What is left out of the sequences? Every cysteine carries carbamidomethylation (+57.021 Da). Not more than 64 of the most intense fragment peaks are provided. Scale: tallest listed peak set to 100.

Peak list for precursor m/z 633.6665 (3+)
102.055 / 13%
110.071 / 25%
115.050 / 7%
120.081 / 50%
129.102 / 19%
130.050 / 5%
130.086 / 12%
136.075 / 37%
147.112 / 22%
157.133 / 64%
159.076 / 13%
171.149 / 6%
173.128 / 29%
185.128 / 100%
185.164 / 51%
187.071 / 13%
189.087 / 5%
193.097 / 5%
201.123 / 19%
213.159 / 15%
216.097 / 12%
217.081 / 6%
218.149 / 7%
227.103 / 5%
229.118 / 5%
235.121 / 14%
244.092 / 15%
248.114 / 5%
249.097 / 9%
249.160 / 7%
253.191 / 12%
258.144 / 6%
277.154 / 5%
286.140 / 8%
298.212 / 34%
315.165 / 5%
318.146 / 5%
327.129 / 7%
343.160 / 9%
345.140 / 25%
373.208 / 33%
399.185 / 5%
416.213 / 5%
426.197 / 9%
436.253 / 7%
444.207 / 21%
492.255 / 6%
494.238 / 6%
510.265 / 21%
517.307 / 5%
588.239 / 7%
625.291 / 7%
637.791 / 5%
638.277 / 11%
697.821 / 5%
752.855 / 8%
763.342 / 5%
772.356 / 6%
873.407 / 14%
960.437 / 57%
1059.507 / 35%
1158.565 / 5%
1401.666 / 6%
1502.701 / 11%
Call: LALVTGGEVVSTFDHPEK (0.99)
Calculated monoisotopic mass: 1897.9785 Da
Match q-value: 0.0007
From protein: CCT-beta (DASC09_006810, A0AAV5QFC1)
Protein positions: 317-334
Observed mass: 1897.978 Da
Residues the ladder does not order: L1-A2, G6-E8, P16-E17
Peak assignments: 185.13 (b2+); 157.13 (a2+); 960.44 (y8+); 185.16 (int(LV-CO)); 120.08 (imm. F); 1059.51 (y9+); 298.21 (b3+); 373.21 (y3+); 173.13 (int(VT-CO)); 345.14 (int(TGGE)); 110.07 (imm. H); 147.11 (y1+); 510.27 (y4+); 129.10 (y1-H2O+); 201.12 (int(VT)); 213.16 (int(LV)); 244.09 (int(GGE)); 873.41 (y7+); 187.07 (int(GE)); 159.08 (int(TG)); 102.06 (imm. E); 216.10 (int(TGG)); 130.09 (y1-NH3+); 1502.70 (y14+); 343.16 (int(GGEV)); 286.14 (int(GEV)); 115.05 (int(GG)); 625.29 (y5+); 492.26 (y4-H2O+); 772.36 (y6+); 1401.67 (y13+); 258.14 (y2-H2O+); 315.17 (int(VTGG)); 227.10 (int(PE)); 189.09 (int(ST)); 1158.57 (y10+); 229.12 (int(EV))

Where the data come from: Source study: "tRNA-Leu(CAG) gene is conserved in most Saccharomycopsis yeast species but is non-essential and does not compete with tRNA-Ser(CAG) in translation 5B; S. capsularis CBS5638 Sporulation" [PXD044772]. Organism(s): Saccharomycopsis capsularis. The sample was digested using trypsin. Recorded on Q Exactive. Fragments with a clear isotope pattern were recalculated as singly charged ions.